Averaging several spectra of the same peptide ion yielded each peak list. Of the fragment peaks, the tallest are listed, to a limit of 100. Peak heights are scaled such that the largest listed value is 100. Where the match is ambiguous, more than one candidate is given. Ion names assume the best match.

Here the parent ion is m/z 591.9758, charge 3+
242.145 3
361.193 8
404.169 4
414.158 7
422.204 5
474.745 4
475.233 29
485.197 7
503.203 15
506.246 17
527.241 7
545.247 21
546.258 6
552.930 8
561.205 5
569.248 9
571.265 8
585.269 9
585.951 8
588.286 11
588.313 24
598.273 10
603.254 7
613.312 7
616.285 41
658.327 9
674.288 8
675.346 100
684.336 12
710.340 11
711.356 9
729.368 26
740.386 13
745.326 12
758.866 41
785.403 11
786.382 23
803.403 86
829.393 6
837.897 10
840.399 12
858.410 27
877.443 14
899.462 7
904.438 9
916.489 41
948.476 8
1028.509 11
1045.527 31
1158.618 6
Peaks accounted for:
- y2 +WR, 361.193
- y3 +N, 475.233
- y4 +I, 588.313
- y5 +S, 675.346
- y6 +Q, 803.403
- y7 +L, 916.489
- y8 +E, 1045.527
- y9 +I, 1158.618
- b6, 545.247
- b7 +A, 616.285
- b8 +I, 729.368
- b9 +E, 858.410
- y5-NH3, 658.327
- y6-NH3, 786.382
- y7-NH3, 899.462
- y8-NH3, 1028.509
- b6-H2O, 527.241
- b7-H2O, 598.273
- b8-H2O, 711.356
- b9-H2O, 840.399
- a7, 588.286
- int(LQ), 242.145
- b6 iso1, 546.258
Call: IAASSDAIELQSINWR, probability 0.99
Elemental formula: C77H124N22O26; Explained intensity: 66%; Backbone bonds with an ion: 9 of 15; Order not shown by the fragments: I1-D6, W15-R16

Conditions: Sampled organism(s): Zea mays. The method of fragmentation was CID.